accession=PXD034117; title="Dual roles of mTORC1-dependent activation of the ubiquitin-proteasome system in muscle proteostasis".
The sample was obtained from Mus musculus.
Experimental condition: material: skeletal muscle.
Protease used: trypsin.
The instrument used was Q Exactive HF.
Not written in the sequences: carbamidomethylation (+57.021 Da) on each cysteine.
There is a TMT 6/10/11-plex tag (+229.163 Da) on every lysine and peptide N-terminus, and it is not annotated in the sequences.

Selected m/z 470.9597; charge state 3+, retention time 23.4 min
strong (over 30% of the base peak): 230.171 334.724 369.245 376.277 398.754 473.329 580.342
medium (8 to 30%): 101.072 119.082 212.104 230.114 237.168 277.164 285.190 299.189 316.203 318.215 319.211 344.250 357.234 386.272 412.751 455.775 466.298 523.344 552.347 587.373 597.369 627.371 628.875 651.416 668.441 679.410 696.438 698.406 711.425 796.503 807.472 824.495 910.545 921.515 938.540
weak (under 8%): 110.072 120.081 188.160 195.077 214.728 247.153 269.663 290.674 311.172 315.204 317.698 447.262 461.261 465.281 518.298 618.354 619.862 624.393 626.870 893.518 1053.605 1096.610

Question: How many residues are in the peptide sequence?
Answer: Residues: 8.

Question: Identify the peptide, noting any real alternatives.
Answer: RPNVQNPK
Probability correct: 99%

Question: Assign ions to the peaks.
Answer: imm(Q) 101.072, int PN 212.104, cleaved tag 230.171, y2 2+ 237.168, b3-NH3 2+ 290.674, b3 2+ 299.189, int PNV 311.172, y1 376.277, b1 386.272, b5 2+ 412.751, b6-NH3 2+ 461.261, precursor-NH3 3+ 465.281, b2-NH3 466.298, y2 473.329, b7 2+ 518.298, b3-NH3 580.342, y3 587.373, b3 597.369, a4 668.441, b4-NH3 679.410, b4 696.438, y4-NH3 698.406, a5 796.503, b5-NH3 807.472, b5 824.495, a6 910.545, b6-NH3 921.515, b6 938.540

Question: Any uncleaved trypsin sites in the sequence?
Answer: No missed cleavages.

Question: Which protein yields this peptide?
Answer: Voltage-dependent calcium channel subunit alpha-2/delta-1 (Cacna2d1, O08532), residues 545 to 552.